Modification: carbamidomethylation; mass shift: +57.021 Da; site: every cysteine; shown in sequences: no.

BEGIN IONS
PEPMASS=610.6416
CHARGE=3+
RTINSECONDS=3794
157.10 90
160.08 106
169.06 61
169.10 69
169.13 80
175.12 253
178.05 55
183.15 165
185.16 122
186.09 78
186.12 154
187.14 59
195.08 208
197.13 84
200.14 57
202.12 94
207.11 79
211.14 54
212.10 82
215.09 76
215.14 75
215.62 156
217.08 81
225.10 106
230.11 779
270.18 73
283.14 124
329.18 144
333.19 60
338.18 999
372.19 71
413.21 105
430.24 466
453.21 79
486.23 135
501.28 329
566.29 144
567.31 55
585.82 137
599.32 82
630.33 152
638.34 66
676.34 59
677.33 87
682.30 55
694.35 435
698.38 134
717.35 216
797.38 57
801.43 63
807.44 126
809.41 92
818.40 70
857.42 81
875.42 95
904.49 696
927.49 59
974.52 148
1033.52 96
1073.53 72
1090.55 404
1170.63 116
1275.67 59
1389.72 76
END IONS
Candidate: VGLLSHSNFGTSEAPSAR 99%
Mods: none; Calculated monoisotopic mass: 1828.9068 Da; Mass error: -2.1 ppm; Bond coverage: 10 of 17; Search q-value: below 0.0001; Taxon: Cupriavidus metallidurans; Precursor neutral mass: 1828.903 Da; Order not fixed by the main ion series: V1-G2, L4-F9, S16-A17
Identified fragments:
175.12,y1 +R
333.19,y3 +SA
430.24,y4 +P
215.62,y4^2
501.28,y5 +A
630.33,y6 +E
717.35,y7 +S
818.40,y8 +T
875.42,y9 +G
157.10,b2 +VG
270.18,b3 +L
413.21,y4-NH3
207.11,y4-NH3^2
857.42,y9-H2O
338.18,internal LSH

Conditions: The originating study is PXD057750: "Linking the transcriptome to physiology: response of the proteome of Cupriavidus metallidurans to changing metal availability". Taxonomy: Cupriavidus metallidurans CH34. The sample: medium: Tris-buffered mineral salt medium with sodium gluconate. Protease: trypsin. Run on Orbitrap Exploris 480, fragmented with HCD.